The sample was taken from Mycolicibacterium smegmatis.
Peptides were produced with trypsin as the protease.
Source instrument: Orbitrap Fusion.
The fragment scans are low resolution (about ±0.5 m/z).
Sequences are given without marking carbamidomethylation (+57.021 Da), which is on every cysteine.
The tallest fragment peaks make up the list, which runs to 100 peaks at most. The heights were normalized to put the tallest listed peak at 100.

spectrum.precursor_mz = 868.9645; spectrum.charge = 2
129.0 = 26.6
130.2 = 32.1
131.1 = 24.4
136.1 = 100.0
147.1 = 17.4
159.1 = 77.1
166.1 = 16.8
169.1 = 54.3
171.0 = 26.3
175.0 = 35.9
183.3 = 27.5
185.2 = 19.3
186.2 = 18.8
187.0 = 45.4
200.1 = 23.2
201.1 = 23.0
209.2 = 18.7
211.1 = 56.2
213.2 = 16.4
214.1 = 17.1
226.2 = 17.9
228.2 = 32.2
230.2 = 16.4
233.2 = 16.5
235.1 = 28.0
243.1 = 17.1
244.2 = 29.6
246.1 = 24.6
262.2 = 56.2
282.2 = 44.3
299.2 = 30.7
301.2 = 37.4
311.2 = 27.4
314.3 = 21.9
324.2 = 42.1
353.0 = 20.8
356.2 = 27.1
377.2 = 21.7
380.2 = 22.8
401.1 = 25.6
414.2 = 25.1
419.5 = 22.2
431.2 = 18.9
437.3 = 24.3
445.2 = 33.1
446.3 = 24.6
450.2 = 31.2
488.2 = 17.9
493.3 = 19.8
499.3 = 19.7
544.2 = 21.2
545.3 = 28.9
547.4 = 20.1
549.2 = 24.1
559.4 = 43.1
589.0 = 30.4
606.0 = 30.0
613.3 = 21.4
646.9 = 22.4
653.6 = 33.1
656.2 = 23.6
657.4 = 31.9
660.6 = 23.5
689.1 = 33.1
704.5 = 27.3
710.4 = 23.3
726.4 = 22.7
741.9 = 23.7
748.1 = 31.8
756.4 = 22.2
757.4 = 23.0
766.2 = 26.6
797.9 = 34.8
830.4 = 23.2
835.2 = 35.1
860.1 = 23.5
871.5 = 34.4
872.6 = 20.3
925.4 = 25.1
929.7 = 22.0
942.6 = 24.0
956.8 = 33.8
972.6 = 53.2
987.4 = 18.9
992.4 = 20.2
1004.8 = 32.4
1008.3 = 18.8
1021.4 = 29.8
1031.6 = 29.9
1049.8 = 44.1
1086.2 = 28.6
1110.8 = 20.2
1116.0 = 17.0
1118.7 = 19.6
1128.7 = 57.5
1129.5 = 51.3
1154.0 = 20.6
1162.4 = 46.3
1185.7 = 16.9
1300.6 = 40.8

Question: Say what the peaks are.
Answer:
- y1+, 175.0
- y2+, 262.2
- y6+, 710.4
- y9+, 1031.6
- y10+, 1128.7
- y12+, 1300.6
- b2+, 211.1
- b3+, 324.2
- b4+, 437.3
- precursor-H2O++, 860.1
- imm. Y, 136.1
- y10+ isotope, 1129.5

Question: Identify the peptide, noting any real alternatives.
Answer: LPIIATPYGTFETASR 0.99

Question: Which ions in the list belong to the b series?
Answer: b2, b3 and b4.

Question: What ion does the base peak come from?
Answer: mz=136.1; ion=imm. Y; description=the immonium ion of tyrosine

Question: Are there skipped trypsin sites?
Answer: Missed sites: 0.

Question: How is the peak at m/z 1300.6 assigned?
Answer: The signal at m/z 1300.6 is annotated y12+: the last 12 residues (ATPYGTFETASR), charge 1+.